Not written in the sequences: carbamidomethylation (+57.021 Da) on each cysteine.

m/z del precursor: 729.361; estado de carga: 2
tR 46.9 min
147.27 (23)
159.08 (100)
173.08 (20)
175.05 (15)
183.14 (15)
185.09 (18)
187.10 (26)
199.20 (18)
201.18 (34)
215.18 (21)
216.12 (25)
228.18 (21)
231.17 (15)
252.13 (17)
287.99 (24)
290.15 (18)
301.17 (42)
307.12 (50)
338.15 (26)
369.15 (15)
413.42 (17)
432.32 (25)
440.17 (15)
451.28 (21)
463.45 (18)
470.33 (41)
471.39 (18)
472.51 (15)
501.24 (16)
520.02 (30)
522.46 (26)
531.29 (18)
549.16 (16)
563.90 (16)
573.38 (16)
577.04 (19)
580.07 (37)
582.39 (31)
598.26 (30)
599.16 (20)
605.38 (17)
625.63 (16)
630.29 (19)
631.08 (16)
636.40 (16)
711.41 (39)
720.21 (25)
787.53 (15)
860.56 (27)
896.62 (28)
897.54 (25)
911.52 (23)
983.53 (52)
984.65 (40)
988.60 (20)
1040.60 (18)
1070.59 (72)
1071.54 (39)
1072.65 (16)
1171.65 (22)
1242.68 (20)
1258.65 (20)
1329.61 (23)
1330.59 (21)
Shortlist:
1) KSAMETVLQYCK 0.99
PTMs: only the fixed ones
Formula: C62H104N16O20S2
Calculated mass: 1456.7054 Da
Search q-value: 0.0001
Protein match: Supervillin (SVIL, O95425)
Taxon: Homo sapiens
Observed mass: 1456.707 Da
Residues the ladder does not order: T6-V7
Peak identities: 147.27 = y1, 307.12 = y2, 470.33 = y3, 598.26 = y4, 711.41 = y5, 911.52 = y7, 1040.60 = y8, 1171.65 = y9, 1242.68 = y10, 1329.61 = y11, 216.12 = b2, 860.56 = b8, 988.60 = b9, 290.15 = y2-NH3, 199.20 = b2-NH3, 630.29 = b6-H2O, 720.21 = p-H2O(2+), 1330.59 = y11 M+1

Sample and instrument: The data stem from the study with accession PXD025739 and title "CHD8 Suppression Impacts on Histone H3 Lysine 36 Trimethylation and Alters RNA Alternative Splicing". Origin (species): Homo sapiens. Recorded for this sample: strain: iPSC-derived neural progenitor line GM8330-8; material: nuclear fraction; treatment: CHD8 immunoprecipitation (antibody NB100-60418, C-terminal); extract: co-immunoprecipitate, in-gel trypsin digest. Digested with trypsin. Instrument = Orbitrap Fusion; fragmentation = HCD. The fragment scans are low resolution (about ±0.5 m/z).